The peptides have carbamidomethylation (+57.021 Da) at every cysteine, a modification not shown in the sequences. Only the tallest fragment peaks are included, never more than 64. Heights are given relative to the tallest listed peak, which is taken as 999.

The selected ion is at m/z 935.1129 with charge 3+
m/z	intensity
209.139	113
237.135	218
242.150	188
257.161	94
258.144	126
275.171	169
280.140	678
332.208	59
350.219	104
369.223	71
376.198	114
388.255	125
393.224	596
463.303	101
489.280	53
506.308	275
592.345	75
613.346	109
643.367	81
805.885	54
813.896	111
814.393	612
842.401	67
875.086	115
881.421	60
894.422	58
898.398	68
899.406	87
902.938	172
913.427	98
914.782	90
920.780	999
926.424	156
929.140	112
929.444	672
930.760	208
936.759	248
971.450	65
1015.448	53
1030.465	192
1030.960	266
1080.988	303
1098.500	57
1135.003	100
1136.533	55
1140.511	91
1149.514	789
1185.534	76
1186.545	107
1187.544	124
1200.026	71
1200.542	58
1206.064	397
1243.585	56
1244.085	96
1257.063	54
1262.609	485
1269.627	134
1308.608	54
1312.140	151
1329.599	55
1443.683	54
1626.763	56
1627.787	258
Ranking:
  [+43.0058]-HVLIHTGERPFQCSQCSMGFIQK | 0.99
Calculated mass: 2802.3152 Da; Intensity explained: 56%; Source protein: Zinc finger protein 281 (ZNF281, Q9Y2X9); Neutral mass: 2802.317 Da; Order taken from the database: G7-C13, Q15-M18, Q22-K23
Identified fragments: 242.150 int. IQ, 257.161 y2-H2O, 258.144 y2-NH3, 275.171 y2, 280.140 b2, 388.255 y3, 393.224 b3, 463.303 int. VLIH, 506.308 b4, 592.345 y5, 643.367 b5, 875.086 y22(3+), 929.444 p-NH3(3+), 1030.465 y17(2+), 1030.960 y17(2+)+i, 1080.988 y18(2+), 1098.500 y9, 1135.003 b19(2+), 1140.511 y19-H2O(2+), 1149.514 y19(2+), 1185.534 y10, 1186.545 y10+i, 1187.544 y10+2i, 1200.026 b20-NH3(2+), 1206.064 y20(2+), 1262.609 y21(2+), 1312.140 y22(2+)

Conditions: This sample is of Homo sapiens origin. Proteins were subjected to digestion with trypsin. Ions fragmented via HCD.